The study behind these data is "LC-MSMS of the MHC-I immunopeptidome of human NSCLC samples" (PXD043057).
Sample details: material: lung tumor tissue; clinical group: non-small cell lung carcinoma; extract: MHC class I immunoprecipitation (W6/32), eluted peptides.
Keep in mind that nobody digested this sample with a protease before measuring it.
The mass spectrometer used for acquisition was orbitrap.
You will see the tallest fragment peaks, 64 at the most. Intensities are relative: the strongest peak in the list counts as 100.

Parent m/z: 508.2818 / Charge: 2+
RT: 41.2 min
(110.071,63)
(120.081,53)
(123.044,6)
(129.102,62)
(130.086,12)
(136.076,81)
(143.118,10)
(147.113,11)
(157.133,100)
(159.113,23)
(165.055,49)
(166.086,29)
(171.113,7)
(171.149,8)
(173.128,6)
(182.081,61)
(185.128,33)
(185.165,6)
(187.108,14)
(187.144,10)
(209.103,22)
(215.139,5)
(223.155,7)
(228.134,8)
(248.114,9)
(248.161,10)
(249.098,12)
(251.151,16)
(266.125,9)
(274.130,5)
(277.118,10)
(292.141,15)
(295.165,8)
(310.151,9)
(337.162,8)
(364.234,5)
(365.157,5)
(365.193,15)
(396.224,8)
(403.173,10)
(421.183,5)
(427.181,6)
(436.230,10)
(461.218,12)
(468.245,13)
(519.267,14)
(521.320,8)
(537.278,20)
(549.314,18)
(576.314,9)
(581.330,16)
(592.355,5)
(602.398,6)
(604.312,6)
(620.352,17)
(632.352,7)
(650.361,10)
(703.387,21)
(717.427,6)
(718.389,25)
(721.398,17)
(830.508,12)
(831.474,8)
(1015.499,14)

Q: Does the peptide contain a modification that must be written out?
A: Modifications to report: none.

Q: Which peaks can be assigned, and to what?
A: {"y1 +Y": 182.081, "y2 +L": 295.165, "y5 +HAT": 604.312, "b2 +AL": 185.128, "b5 +VQH": 549.314, "b6 +A": 620.352, "b7 +T": 721.398, "b7-H2O": 703.387, "a2": 157.133, "a5": 521.320, "a6": 592.355, "int(HAT-H2O)": 292.141, "int(HAT)": 310.151, "int(QHA)": 337.162, "int(VQH)": 365.193, "int(VQHA)": 436.230, "imm. H": 110.071, "imm. Y": 136.076}

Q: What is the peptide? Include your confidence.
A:
- ALVQHATLY, 99%

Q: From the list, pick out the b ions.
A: b2, b5, b6 and b7.

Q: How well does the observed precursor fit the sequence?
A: Error in ppm: -0.8 (calculated m/z 508.2822).

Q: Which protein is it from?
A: LIM domain kinase 2 (LIMK2, P53671), residues 112 to 120.

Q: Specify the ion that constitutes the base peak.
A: At m/z 157.133 the ion is a2, which denotes the first 2 residues (AL), charge 1+, minus CO.